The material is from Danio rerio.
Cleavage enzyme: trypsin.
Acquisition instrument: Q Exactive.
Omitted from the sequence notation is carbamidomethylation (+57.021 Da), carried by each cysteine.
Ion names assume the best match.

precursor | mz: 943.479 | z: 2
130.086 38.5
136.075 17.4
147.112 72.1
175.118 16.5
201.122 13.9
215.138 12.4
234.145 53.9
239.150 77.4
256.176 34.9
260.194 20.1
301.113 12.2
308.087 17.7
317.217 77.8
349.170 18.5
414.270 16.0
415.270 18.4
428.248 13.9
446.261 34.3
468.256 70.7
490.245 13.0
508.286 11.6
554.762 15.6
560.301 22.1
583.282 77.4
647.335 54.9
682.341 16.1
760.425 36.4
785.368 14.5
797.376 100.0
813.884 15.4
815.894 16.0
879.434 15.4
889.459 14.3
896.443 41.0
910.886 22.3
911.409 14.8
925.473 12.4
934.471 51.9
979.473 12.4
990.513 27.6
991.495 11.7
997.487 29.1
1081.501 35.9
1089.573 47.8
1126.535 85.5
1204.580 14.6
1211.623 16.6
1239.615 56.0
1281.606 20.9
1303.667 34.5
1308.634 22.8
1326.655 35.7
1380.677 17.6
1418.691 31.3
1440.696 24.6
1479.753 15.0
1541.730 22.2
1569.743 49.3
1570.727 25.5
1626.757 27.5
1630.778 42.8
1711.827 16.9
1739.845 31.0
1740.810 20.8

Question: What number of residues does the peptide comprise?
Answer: 17 amino acid residues.

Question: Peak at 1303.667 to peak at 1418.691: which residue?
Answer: The match is aspartate (D): gap 115.024, residue mass 115.027.

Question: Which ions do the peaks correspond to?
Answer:
m/z 130.086: y1-NH3
m/z 147.112: y1
m/z 201.122: int VT
m/z 239.150: b2-NH3
m/z 256.176: b2
m/z 260.194: y2
m/z 301.113: int NEG
m/z 317.217: y3
m/z 428.248: y4-H2O
m/z 446.261: y4
m/z 468.256: b4
m/z 490.245: b9-H2O(2+)
m/z 554.762: b10-H2O(2+)
m/z 560.301: y5
m/z 583.282: b5
m/z 647.335: y6
m/z 682.341: b6
m/z 760.425: y7
m/z 785.368: b14(2+)
m/z 797.376: b7
m/z 813.884: b15(2+)
m/z 815.894: y15(2+)
m/z 889.459: y8
m/z 896.443: b8
m/z 934.471: precursor-H2O(2+)
m/z 979.473: b9-H2O
m/z 990.513: y9
m/z 997.487: b9
m/z 1089.573: y10
m/z 1126.535: b10
m/z 1211.623: a11
m/z 1239.615: b11
m/z 1303.667: y12
m/z 1308.634: b12-H2O
m/z 1326.655: b12
m/z 1418.691: y13
m/z 1440.696: b13
m/z 1541.730: a14
m/z 1569.743: b14
m/z 1626.757: b15
m/z 1630.778: y15
m/z 1739.845: b16

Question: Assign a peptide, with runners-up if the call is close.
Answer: VRPDDVDVTELSNEGLK
Certainty: 99%
Next best: none close